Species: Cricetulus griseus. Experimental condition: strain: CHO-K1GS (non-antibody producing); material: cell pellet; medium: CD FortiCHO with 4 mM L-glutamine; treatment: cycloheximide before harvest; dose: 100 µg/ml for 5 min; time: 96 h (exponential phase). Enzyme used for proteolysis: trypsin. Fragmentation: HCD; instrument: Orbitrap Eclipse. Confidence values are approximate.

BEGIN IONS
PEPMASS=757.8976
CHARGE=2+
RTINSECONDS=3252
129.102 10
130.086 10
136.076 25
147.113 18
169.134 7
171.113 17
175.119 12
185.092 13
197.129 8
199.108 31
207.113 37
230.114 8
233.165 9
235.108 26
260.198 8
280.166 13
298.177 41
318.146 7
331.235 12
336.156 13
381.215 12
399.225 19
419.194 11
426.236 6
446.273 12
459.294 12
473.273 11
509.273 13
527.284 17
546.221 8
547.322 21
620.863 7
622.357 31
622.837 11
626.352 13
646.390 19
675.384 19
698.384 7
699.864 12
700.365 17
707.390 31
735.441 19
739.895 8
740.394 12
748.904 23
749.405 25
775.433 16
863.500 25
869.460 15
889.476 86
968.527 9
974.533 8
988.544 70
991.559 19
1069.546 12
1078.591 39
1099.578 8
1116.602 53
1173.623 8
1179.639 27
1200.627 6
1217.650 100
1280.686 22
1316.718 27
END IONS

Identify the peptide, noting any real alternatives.
AYTTSQQIYQAIK
Match confidence: 0.99
Other candidates: none close

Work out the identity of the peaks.
129.102 → y1-H2O
130.086 → y1-NH3
136.076 → imm(Y)
147.113 → y1
207.113 → a2
235.108 → b2
260.198 → y2
318.146 → b3-H2O
331.235 → y3
336.156 → b3
419.194 → b4-H2O
459.294 → y4
622.357 → y5
735.441 → y6
863.500 → y7
974.533 → y8-NH3
991.559 → y8
1078.591 → y9
1179.639 → y10
1280.686 → y11
Probable second peptide in the scan: TPVTQVNEVTGTLR [z=2] - y1 175.119, b2 199.108, b3 298.177, b4 399.225, y4 446.273, b5 527.284, y5 547.322, b6 626.352, y6 646.390, b7 740.394, y7 775.433, y8 889.476, y9 988.544, y10 1116.602, y11 1217.650, y12 1316.718